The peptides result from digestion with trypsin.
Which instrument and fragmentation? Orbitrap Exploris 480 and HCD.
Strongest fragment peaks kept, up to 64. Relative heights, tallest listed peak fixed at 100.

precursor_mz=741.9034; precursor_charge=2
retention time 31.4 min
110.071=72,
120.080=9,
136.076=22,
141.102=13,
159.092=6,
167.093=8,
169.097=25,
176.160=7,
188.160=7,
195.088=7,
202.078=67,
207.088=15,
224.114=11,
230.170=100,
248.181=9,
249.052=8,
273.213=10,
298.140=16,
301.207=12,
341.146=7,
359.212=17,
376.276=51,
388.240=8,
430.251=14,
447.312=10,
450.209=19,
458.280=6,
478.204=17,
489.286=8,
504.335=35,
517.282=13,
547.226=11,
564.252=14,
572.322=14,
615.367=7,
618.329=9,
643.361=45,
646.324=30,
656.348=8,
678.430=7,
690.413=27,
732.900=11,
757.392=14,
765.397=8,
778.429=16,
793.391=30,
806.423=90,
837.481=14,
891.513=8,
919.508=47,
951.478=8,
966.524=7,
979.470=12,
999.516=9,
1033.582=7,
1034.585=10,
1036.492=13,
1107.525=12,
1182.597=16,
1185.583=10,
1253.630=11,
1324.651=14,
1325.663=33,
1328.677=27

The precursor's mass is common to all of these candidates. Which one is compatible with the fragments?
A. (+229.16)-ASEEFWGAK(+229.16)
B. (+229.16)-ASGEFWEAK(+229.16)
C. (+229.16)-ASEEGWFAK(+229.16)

Answer: A

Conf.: secure
Matched peaks: 120.080: imm F, 159.092: imm W, 230.170: whole tag, 273.213: a1, 301.207: b1, 376.276: y1, 388.240: b2, 447.312: y2, 489.286: a3, 504.335: y3, 517.282: b3, 618.329: a4, 646.324: b4, 690.413: y4, 732.900: p-H2O²⁺, 765.397: a5, 793.391: b5, 837.481: y5, 951.478: a6, 966.524: y6, 979.470: b6, 1036.492: b7, 1107.525: b8, 1182.597: y8